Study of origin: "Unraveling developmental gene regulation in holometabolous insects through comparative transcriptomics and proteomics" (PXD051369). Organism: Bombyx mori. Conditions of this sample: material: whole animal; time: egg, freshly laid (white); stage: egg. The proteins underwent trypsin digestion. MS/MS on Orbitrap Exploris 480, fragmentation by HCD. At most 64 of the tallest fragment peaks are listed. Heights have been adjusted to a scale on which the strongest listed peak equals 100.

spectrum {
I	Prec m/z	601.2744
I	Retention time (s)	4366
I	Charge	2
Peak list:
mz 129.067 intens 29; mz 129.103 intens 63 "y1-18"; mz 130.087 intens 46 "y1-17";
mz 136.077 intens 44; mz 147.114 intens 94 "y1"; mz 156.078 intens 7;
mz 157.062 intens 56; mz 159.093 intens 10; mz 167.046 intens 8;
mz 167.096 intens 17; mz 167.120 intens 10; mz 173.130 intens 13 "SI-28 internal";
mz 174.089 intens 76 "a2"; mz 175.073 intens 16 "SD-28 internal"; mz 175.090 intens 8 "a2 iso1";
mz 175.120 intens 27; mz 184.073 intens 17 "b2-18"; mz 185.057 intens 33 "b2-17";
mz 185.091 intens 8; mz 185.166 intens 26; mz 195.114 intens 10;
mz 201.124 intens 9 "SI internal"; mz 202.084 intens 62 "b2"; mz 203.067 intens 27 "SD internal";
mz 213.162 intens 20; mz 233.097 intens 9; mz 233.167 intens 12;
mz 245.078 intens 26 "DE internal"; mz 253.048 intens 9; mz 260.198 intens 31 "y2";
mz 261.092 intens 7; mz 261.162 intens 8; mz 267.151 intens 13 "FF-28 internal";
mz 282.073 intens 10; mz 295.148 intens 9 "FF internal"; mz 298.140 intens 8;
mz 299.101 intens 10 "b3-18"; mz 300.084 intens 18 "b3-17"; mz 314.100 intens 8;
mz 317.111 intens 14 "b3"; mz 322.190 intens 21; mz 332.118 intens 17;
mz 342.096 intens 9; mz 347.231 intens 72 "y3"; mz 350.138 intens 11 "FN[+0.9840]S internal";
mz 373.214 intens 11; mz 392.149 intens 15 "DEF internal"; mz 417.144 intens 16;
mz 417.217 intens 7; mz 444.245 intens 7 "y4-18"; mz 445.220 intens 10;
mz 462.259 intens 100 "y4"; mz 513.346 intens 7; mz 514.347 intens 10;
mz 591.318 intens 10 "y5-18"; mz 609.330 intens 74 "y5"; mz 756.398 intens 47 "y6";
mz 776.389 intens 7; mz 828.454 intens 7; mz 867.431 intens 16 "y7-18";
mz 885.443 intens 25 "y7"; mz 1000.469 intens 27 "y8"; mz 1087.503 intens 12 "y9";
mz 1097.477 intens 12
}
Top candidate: NSDEFFN[+0.9840]SIK [high, 99%]
Chemical formula: C53H76N12O20
Calculated mass: 1200.5299 Da
Mass error: +3.6 ppm
Bonds covered: 9 of 9
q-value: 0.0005
From protein: Serpin-28 (100272192, C0J8H7)
Position in protein: 225-234
Taxon: Bombyx mori
Measured neutral mass: 1200.534 Da
Stretches of unproven order: none